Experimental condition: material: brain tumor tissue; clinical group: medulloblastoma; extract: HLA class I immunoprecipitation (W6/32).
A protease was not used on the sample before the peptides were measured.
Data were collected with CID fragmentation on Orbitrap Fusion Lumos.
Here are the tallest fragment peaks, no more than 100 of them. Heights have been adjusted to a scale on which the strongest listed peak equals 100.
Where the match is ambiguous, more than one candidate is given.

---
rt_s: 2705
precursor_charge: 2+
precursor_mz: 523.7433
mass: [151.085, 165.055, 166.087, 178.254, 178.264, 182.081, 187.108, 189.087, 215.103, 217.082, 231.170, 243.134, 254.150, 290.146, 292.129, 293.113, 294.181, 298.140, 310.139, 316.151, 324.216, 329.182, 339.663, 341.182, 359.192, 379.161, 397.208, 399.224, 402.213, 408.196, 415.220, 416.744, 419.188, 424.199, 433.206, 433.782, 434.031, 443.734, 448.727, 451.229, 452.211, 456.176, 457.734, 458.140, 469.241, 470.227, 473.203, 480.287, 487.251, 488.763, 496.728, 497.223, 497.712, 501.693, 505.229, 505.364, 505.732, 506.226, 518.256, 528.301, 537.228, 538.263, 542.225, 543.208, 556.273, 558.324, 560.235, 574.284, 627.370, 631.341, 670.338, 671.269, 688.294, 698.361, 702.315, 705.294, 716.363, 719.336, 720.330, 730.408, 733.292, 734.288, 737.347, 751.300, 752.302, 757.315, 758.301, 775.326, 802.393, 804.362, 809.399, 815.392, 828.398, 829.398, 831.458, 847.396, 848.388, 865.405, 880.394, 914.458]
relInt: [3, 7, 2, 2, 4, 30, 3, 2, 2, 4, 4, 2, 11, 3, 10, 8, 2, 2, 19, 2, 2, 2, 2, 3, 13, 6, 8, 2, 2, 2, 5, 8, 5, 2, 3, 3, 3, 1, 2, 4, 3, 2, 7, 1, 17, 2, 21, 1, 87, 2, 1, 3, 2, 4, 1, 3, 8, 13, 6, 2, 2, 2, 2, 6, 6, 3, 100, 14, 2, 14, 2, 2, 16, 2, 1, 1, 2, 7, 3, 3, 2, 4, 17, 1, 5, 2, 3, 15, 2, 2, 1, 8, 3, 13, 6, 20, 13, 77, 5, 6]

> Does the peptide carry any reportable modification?
Negative.

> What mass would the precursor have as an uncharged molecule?
Using (m/z − 1.00728) × 2, the mass is 1045.472 Da.

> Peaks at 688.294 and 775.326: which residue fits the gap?
Peak-to-peak difference 87.032; matches serine (S), residue mass 87.032.

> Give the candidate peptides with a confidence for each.
GTLSQSYQY
Match probability: 99%
Alternative assignments: none in contention

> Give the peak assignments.
182.081,y1
310.139,y2
473.203,y3
560.235,y4
688.294,y5
775.326,y6
359.192,b4
487.251,b5
574.284,b6
737.347,b7
865.405,b8
292.129,y2-18
293.113,y2-17
456.176,y3-17
542.225,y4-18
543.208,y4-17
671.269,y5-17
757.315,y6-18
758.301,y6-17
254.150,b3-18
341.182,b4-18
469.241,b5-18
470.227,b5-17
556.273,b6-18
719.336,b7-18
847.396,b8-18
329.182,internal-LSQ
379.161,internal-QSY

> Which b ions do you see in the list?
b4, b5, b6, b7 and b8.

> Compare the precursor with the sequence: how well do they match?
The calculated m/z is 523.7431, so the error is +0.4 ppm.